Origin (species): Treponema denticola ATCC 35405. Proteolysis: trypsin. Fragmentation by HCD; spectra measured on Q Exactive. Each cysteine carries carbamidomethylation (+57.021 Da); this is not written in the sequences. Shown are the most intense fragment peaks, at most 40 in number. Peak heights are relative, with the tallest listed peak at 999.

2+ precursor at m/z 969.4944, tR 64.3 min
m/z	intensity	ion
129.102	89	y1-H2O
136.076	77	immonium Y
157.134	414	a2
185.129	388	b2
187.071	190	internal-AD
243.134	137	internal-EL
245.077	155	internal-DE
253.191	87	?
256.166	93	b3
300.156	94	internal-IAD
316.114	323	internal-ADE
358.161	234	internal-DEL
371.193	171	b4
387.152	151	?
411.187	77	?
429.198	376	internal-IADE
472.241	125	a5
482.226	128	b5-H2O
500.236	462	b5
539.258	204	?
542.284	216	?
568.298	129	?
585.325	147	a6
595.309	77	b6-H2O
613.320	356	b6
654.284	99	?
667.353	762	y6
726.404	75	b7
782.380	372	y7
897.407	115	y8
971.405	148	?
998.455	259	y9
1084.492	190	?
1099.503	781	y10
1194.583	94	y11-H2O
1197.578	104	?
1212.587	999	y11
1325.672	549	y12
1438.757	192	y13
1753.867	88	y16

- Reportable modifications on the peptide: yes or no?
  No modification to report.

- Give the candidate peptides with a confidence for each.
  AIADELIITTDDGSYGRK (confidence 0.99)

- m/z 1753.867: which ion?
  mz=1753.867; ion=y16; description=the last 16 residues (ADELIITTDDGSYGRK), charge 1+

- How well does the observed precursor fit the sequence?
  Using the theoretical m/z of 969.4944, one obtains an error of 0.0 ppm.